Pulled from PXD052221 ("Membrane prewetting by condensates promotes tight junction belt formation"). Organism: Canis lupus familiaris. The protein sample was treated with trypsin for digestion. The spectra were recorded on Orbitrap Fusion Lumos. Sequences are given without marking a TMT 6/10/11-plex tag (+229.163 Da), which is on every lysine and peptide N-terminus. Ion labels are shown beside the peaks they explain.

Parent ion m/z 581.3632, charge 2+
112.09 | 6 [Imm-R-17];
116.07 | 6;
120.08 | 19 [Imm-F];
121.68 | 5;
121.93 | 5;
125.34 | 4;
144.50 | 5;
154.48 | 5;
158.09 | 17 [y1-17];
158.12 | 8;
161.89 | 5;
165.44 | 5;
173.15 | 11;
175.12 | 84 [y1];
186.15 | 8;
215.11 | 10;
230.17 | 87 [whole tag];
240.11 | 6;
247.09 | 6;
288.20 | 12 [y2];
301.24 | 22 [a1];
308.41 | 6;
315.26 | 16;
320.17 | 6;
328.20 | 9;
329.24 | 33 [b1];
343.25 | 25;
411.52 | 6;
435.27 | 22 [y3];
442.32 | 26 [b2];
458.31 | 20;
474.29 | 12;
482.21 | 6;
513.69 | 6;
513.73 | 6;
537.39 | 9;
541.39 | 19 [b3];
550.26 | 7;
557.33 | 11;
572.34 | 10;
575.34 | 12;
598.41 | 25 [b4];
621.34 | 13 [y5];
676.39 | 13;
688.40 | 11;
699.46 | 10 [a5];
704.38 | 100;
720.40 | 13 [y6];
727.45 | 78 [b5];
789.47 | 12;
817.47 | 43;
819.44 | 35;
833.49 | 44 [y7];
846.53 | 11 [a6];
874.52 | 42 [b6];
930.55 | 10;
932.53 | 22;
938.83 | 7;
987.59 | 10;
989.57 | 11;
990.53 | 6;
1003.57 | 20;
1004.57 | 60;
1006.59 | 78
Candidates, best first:
1. VLVGEFIR, probability 99%
Elemental formula: C52[13C]4H93N12[15N]O13
Calculated monoisotopic mass: 1160.7120 Da
Precursor error: -0.2 ppm
Cleavages seen: 7 of 7
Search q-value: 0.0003
Observed mass: 1160.712 Da